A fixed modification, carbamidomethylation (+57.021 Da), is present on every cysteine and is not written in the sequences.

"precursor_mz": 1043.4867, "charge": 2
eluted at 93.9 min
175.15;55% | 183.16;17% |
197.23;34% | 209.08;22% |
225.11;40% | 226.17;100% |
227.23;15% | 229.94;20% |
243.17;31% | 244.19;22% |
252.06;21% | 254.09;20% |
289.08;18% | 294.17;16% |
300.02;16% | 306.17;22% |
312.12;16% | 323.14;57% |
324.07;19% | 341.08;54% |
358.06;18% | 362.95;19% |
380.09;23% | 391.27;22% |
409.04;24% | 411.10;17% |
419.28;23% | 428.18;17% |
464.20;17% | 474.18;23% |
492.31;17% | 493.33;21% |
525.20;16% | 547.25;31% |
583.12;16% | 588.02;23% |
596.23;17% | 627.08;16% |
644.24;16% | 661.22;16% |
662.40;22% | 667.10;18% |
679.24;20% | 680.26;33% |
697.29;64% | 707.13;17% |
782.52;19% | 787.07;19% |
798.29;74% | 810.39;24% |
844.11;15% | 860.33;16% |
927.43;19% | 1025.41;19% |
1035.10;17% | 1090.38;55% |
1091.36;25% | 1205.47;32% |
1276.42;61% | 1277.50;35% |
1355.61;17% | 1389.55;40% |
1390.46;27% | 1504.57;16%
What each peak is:
m/z 175.15: y1 +R
m/z 306.17: y2 +M
m/z 419.28: y3 +L
m/z 547.25: y4 +Q
m/z 661.22: y5 +N
m/z 798.29: y6 +H
m/z 927.43: y7 +E
m/z 1090.38: y8 +Y
m/z 1205.47: y9 +D
m/z 1276.42: y10 +A
m/z 1389.55: y11 +I
m/z 1504.57: y12 +D
m/z 225.11: b2 +[Gln->pyro-Glu]-QL
m/z 697.29: b6
m/z 810.39: b7 +I
m/z 289.08: y2-NH3
m/z 644.24: y5-NH3
m/z 323.14: b3-NH3
m/z 679.24: b6-H2O
m/z 680.26: b6-NH3
m/z 197.23: a2
m/z 312.12: a3
m/z 1091.36: y8 iso1
m/z 1277.50: y10 iso1
m/z 1390.46: y11 iso1
Putative peptide: [Gln->pyro-Glu]-QLDNKDIADYEHNQLMR
Match confidence: 99%
Modifications: cyclisation to pyroglutamate on the N-terminus
Molecular formula: C88H136N26O31S
Calculated mass: 2084.9586 Da
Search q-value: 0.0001
Protein: Phosphoenolpyruvate carboxylase (ppc, Q8X743)
Organism: Escherichia coli

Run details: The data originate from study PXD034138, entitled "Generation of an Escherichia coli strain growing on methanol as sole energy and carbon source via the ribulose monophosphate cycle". The sample originates from Escherichia coli. Sample details: material: cells. Cleavage enzyme: trypsin. The mass spectrometer was Orbitrap Fusion Lumos. Fragments were measured at unit resolution, so match them within 0.5 m/z.